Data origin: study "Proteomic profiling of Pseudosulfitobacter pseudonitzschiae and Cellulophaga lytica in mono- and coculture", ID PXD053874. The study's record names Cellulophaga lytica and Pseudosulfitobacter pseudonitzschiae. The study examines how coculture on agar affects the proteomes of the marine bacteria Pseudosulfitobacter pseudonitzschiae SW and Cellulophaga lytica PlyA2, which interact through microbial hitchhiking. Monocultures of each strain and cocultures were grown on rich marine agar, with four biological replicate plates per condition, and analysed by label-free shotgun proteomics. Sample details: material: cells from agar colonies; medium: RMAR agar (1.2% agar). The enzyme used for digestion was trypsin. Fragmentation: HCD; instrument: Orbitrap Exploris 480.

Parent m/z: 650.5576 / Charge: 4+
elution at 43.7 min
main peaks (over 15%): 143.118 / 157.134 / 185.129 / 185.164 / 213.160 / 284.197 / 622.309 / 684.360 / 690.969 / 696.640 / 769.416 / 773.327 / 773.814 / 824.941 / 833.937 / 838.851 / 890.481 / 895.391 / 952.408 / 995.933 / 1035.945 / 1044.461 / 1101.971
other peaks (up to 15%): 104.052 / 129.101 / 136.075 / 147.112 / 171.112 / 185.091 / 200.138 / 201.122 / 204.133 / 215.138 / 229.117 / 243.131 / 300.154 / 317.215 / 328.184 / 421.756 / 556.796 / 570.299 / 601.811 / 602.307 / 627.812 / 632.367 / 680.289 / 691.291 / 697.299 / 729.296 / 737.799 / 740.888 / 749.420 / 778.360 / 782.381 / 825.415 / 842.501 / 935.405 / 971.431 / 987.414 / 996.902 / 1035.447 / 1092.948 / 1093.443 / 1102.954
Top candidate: AIVIDPSNLMADINKENNVYQAE and a calcium ion in place of two protons (+37.947 Da), position not fixed by the fragments
Probability correct: 90%
Could also be: -
Organism: Cellulophaga lytica
Interpreted peaks: 104.05 imm(M), 136.08 imm(Y), 157.13 a2+, 185.09 internal-PS, 185.13 b2+, 185.16 internal-IV-CO, 201.12 internal-ID-CO, 213.16 internal-IV, 229.12 internal-ID, 284.20 b3+, 300.15 internal-ADI, 680.29 y11++, 729.30 y12-NH3++, 773.33 y13++, 838.85 y14++, 895.39 y15++, 952.41 y16++, 987.41 y17-NH3++, 995.93 y17++, 1035.45 y18-H2O++, 1035.95 y18-NH3++, 1044.46 y18++, 1093.44 y19-NH3++, 1101.97 y19++